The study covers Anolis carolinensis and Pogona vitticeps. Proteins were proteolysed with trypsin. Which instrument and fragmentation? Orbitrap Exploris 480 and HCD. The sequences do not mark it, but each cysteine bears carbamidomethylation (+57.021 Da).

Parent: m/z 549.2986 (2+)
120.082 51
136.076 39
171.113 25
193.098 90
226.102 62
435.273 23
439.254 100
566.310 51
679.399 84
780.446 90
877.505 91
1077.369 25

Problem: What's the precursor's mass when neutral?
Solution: First m/z − 1.00728, then × 2: 1096.583 Da.

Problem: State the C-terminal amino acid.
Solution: R, arginine.

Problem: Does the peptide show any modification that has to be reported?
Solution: The answer is no.

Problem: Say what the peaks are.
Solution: 435.273 (y3 +LFR) | 566.310 (y4 +M) | 679.399 (y5 +L) | 780.446 (y6 +T) | 877.505 (y7 +P) | 439.254 (y7++) | 193.098 (a2) | 120.082 (immonium F) | 136.076 (immonium Y)

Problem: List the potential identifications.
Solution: GYPTLMLFR
Conf.: 99%

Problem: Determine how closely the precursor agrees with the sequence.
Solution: A theoretical m/z of 549.2942 puts the error at +7.9 ppm.

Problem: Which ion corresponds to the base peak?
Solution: Peak m/z 439.254 -> y7++: the last 7 residues (PTLMLFR), charge 2+.

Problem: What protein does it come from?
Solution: Thioredoxin domain-containing protein 5 (TXNDC5, H9G704, Anolis carolinensis), residues 377 to 385 (not unique: other genes encoding it, 1).